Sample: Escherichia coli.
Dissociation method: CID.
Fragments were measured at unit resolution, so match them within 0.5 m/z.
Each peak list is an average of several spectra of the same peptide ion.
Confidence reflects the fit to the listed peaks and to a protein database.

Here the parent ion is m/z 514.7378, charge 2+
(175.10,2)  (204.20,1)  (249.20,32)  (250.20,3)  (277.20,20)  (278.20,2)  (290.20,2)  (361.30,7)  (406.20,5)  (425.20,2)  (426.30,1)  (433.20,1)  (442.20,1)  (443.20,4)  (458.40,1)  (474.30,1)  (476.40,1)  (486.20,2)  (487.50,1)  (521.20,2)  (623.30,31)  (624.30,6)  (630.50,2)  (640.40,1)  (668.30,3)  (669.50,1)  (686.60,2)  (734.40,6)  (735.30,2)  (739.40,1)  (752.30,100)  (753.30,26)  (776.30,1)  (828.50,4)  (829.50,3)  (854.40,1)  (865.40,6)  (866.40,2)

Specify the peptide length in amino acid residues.
The peptide has 8 residues.

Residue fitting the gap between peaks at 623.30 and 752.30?
Spacing 129.00 -> glutamate (E), residue mass 129.04.

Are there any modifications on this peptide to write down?
Negative.

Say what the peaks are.
y1 +R (175.10), y2 +D (290.20), y3 +A (361.30), y5 +DF (623.30), y6 +E (752.30), y7 +L (865.40), b2 +YL (277.20), b3 +E (406.20), b4 +D (521.20), b5 +F (668.30), b7 +AD (854.40), y6-H2O (734.40), a2 (249.20), y5 13C (624.30), y6 13C (753.30), y7 13C (866.40)

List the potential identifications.
YLEDFADR (99%)

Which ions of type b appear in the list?
b2, b3, b4, b5 and b7.